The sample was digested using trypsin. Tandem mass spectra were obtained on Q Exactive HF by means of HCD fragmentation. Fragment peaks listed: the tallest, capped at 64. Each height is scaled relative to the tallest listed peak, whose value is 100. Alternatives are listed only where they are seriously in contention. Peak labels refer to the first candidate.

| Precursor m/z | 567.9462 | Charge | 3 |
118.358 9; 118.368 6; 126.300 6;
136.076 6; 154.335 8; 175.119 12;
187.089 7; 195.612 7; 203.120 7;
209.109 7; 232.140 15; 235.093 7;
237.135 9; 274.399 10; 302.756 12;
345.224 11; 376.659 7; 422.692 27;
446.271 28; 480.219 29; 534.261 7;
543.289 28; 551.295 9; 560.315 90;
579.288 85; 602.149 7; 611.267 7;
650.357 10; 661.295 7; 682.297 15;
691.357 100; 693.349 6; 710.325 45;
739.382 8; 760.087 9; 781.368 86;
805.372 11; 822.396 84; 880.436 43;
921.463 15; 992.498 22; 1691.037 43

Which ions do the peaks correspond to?
y1 +R = 175.119; y2 +G = 232.140; y3 +L = 345.224; y4 +T = 446.271; y5 +N = 560.315; y6 +M = 691.357; y7 +M = 822.396; y8 +V = 921.463; y9 +A = 992.498; b2 +VH = 237.135; b4 +EN = 480.219; b5 +V = 579.288; b6 +M = 710.325; b7 +A = 781.368; b8 +V = 880.436; y5-NH3 = 543.289; y7-NH3 = 805.372; a5 = 551.295

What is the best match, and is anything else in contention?
* VHENVMAVMMNTLGR [0.99]

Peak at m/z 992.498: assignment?
Ion: y9. m/z: 992.498. Corresponds to the last 9 residues (AVMMNTLGR), charge 1+.